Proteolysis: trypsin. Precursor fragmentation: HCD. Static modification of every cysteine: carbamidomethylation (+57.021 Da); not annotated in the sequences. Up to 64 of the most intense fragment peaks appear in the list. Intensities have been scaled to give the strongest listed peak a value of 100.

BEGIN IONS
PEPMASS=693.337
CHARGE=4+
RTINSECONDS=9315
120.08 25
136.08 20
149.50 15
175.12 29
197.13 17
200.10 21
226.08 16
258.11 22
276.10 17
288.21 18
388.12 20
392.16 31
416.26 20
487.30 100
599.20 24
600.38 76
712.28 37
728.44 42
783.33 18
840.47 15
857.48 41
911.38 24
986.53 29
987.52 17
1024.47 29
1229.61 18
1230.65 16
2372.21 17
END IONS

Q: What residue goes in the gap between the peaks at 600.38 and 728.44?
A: Spacing 128.06 -> glutamine (Q), residue mass 128.06.

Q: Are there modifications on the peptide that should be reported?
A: Yes. Modification(s): oxidation on M3 and oxidation on M11.

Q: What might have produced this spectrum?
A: {"YCM[Oxidation]QLAQIQEM[Oxidation]IGSVEEQLAQLR": "secure"}

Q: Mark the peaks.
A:
* 175.12 = y1
* 288.21 = y2
* 416.26 = y3
* 487.30 = y4
* 600.38 = y5
* 728.44 = y6
* 857.48 = y7
* 986.53 = y8
* 599.20 = b4
* 712.28 = b5
* 783.33 = b6
* 911.38 = b7
* 1024.47 = b8
* 840.47 = y7-NH3
* 200.10 = int(AQ)
* 258.11 = int(QE)
* 136.08 = Y immonium